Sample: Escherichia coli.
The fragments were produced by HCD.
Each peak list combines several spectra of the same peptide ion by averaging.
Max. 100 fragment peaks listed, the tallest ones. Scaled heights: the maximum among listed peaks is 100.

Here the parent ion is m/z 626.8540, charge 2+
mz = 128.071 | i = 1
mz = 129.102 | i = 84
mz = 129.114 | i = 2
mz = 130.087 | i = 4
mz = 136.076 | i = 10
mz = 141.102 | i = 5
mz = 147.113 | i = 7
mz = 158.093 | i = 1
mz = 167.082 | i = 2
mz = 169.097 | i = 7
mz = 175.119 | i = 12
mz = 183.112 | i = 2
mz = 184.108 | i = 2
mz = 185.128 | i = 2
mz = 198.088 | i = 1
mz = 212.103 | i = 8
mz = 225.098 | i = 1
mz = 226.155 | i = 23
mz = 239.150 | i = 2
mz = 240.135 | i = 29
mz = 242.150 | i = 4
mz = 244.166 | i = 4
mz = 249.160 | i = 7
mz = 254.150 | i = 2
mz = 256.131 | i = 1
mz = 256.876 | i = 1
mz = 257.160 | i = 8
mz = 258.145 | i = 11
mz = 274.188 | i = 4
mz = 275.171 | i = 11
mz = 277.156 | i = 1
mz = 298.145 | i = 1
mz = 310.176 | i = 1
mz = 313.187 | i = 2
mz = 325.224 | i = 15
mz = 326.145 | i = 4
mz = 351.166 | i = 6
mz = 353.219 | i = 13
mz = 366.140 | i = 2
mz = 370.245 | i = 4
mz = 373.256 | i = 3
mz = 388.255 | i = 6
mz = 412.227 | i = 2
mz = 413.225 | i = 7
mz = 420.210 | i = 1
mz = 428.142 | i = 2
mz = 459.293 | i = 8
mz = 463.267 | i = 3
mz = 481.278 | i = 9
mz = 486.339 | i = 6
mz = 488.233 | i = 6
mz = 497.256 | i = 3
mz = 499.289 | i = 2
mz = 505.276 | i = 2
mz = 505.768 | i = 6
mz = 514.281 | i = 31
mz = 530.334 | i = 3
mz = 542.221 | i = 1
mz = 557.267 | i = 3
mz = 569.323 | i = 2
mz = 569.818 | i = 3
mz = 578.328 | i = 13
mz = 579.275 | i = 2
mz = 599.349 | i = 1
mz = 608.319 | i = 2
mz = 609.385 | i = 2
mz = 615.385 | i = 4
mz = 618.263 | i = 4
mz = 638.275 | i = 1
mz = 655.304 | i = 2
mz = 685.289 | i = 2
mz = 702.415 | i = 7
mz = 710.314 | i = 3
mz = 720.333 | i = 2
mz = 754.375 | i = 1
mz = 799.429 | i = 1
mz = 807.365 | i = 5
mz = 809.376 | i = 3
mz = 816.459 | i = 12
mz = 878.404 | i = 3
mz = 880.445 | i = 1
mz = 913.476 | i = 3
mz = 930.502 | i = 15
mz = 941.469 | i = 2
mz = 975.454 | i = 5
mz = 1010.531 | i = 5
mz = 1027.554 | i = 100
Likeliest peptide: PKPNNSELVVR 99%
PTMs: none
Theoretical neutral mass: 1251.6935 Da
Intensity explained: 45%
Cleavages seen: 10 of 10
Source protein: Probable multidrug ABC transporter permease YbhR (ybhR, P0AFP9)
Organism: Escherichia coli
Residues whose order the peaks leave open: none
Annotated peaks:
- imm R, 129.114
- y1-NH3, 158.093
- y1, 175.119
- internal-PN-CO, 184.108
- internal-PN, 212.103
- b2, 226.155
- y2-NH3, 257.160
- y2, 274.188
- internal-PNN, 326.145
- y3, 373.256
- y4, 486.339
- y9-H2O 2+, 505.276
- y9-NH3 2+, 505.768
- y9 2+, 514.281
- internal-PNNSE, 542.221
- y10-H2O 2+, 569.323
- y10-NH3 2+, 569.818
- y10 2+, 578.328
- y5, 615.385
- internal-PNNSEL, 655.304
- y6, 702.415
- y7-NH3, 799.429
- y7, 816.459
- b8, 880.445
- y8-NH3, 913.476
- y8, 930.502
- y9-NH3, 1010.531
- y9, 1027.554